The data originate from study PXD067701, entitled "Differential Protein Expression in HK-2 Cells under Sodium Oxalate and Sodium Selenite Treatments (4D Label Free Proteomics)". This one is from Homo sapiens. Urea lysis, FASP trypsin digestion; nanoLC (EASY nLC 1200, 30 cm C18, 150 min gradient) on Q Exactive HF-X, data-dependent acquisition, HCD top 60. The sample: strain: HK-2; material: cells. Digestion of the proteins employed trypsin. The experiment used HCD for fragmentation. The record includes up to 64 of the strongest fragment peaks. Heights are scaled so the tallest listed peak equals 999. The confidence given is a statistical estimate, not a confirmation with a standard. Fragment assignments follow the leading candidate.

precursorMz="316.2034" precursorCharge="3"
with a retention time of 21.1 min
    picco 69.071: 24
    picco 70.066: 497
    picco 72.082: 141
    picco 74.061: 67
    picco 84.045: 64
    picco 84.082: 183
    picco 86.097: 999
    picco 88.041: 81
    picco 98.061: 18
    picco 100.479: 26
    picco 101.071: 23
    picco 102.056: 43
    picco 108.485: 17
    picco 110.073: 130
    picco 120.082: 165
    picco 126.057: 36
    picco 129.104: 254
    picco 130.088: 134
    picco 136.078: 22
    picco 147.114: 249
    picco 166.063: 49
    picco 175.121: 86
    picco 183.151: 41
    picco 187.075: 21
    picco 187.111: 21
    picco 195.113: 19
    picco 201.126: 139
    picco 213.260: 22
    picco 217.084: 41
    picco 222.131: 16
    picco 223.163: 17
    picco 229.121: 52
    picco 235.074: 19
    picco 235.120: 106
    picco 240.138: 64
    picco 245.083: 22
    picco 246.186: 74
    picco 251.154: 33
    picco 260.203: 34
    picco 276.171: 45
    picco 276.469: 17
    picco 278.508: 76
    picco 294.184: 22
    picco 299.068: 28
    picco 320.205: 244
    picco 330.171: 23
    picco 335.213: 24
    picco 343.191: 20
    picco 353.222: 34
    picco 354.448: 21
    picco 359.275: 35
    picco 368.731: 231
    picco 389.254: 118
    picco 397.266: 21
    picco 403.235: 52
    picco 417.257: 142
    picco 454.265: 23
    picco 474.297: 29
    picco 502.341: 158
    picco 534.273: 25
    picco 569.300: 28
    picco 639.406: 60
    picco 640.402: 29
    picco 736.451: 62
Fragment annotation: 175.121 = y1 +R | 276.171 = y2 +T | 389.254 = y3 +L | 502.341 = y4 +I | 639.406 = y5 +H | 320.205 = y5^2 | 736.451 = y6 +P | 368.731 = y6^2 | 417.257 = y7^2 +P | 278.508 = y7^3 | 183.151 = a2 | 195.113 = internal PP | 235.120 = internal PH | 251.154 = internal HI | 70.066 = immonium P | 74.061 = immonium T | 86.097 = immonium L/I | 110.073 = immonium H
Hits:
1. LPPHILTR (confidence 0.99)
PTMs: none
Calculated mass: 945.5760 Da
Explained intensity: 55%
Protein: Activating signal cointegrator 1 complex subunit 3 (ASCC3, Q8N3C0)
Position in protein: 1133-1140
Measured neutral mass: 945.588 Da
Specificity: one end was not made by the enzyme
Order not fixed by the main ion series: none